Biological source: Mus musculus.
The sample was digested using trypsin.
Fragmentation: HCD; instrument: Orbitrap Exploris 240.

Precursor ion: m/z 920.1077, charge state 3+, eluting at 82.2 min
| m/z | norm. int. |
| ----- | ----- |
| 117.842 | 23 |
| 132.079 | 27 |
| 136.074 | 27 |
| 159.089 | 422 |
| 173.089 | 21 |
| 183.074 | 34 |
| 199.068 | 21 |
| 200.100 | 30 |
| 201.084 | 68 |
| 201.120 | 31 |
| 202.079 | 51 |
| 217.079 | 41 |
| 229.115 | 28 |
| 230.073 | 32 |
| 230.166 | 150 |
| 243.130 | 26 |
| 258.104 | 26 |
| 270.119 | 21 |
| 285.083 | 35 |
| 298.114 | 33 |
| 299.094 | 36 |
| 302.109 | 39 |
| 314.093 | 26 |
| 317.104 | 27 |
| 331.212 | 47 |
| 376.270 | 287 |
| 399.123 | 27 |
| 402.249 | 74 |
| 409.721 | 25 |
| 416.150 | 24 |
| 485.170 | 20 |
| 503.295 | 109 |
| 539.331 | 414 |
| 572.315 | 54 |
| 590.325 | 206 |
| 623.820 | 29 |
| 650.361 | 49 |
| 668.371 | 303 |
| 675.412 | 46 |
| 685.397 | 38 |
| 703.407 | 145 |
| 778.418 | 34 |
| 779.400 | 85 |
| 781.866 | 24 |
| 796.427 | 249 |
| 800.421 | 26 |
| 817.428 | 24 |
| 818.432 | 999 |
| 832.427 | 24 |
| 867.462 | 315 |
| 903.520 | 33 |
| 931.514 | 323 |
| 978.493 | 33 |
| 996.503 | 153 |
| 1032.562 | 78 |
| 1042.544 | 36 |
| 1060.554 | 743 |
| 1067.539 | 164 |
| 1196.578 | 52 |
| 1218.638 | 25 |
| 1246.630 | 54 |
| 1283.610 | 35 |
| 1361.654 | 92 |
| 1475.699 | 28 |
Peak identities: {"y1 +K[TMT6plex]": 376.27, "y2 +Y": 539.33, "y3 +E": 668.37, "y4 +Q": 796.43, "y5 +A": 867.46, "y6 +E": 996.50, "y7 +A": 1067.54, "y8 +E": 1196.58, "y9 +S": 1283.61, "b1 +[TMT6plex]-T": 331.21, "b2 +A": 402.25, "b3 +T": 503.30, "b4 +S": 590.33, "b5 +L": 703.41, "b6 +D": 818.43, "b7 +L": 931.51, "b8 +E": 1060.55, "b9 +W": 1246.63, "b10 +D": 1361.65, "b11 +N": 1475.70, "y3-H2O": 650.36, "y4-H2O": 778.42, "y4-NH3": 779.40, "y6-H2O": 978.49, "b4-H2O": 572.32, "b5-H2O": 685.40, "b6-H2O": 800.42, "b8-H2O": 1042.54, "a5": 675.41, "a7": 903.52, "a8": 1032.56, "a9": 1218.64, "internal-AT": 173.09, "internal-EA-H2O": 183.07, "internal-SE-H2O": 199.07, "internal-AQ": 200.10, "internal-EA": 201.08, "internal-SL": 201.12, "internal-NS": 202.08, "internal-SE": 217.08, "internal-LD": 229.12, "internal-DN": 230.07, "internal-LE": 243.13, "internal-QE": 258.10, "internal-DNS-H2O": 299.09, "internal-WD": 302.11, "internal-DNS": 317.10, "internal-WDN": 416.15, "imm Y": 136.07, "imm W": 159.09, "intact tag": 230.17}
Best hit: [TMT6plex]-TATSLDLEWDNSEAEAQEYK[TMT6plex]
Confidence: secure
Formula: C114[13C]8H186N26[15N]2O44
Precursor mass error: -13.6 ppm
Backbone bonds with an ion: 19 of 19
From protein: Tenascin-R (Tnr, Q8BYI9)
Protein positions: 606-625
Protein's organism: Mus musculus